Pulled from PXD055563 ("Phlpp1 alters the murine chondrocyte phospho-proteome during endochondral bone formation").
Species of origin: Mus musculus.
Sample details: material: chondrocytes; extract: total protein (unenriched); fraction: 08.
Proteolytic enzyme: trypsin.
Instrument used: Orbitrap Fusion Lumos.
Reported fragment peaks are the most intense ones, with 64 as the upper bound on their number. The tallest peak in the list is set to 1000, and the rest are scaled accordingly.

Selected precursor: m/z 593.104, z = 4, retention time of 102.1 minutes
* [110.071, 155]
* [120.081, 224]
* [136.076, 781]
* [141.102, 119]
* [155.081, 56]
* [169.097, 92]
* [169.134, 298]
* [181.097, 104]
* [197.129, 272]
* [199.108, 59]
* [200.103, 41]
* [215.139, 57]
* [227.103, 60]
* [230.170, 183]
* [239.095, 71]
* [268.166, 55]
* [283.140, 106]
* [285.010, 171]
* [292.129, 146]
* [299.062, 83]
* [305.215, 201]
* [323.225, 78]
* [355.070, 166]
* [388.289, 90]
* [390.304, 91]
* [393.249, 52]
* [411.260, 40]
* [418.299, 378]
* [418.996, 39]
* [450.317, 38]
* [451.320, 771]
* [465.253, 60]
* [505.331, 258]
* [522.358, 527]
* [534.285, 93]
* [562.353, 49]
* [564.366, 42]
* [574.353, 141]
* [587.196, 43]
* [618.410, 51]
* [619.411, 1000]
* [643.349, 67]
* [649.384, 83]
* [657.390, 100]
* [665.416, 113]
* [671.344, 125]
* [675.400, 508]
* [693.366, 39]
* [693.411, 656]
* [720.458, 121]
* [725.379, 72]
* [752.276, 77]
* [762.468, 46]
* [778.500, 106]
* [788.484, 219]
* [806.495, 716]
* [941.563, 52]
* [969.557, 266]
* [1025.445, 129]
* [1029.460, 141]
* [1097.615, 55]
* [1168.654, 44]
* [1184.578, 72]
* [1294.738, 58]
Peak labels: 136.08 [imm. Y] | 141.10 [int(AP-CO)] | 169.10 [int(AP)] | 169.13 [int(PV-CO)] | 181.10 [int(TP-H2O)] | 197.13 [int(PV)] | 199.11 [int(TP)] | 200.10 [int(QA)] | 215.14 [int(TL)] | 268.17 [int(APV)] | 292.13 [int(YQ)] | 305.22 [intact tag] | 390.30 [a1] | 411.26 [int(PVLT)] | 418.30 [b1] | 451.32 [y1] | 505.33 [b2] | 522.36 [y2] | 564.37 [a3] | 574.35 [b3-H2O] | 619.41 [y3] | 665.42 [a4] | 675.40 [b4-H2O] | 693.41 [b4] | 720.46 [y4] | 778.50 [a5] | 788.48 [b5-H2O] | 806.50 [b5] | 941.56 [a6] | 969.56 [b6] | 1097.62 [b7] | 1168.65 [b8]
Suggested sequence: (tmtpro)-ISSTLYQATAPVLTPAK(tmtpro)
Match probability: 0.99
Mods: a TMTpro tag on the N-terminus and a TMTpro tag on K17; Monoisotopic mass: 2368.3863 Da; Cleavages seen: 11 of 16; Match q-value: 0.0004; Order not fixed by the main ion series: S3-T4, T9-L13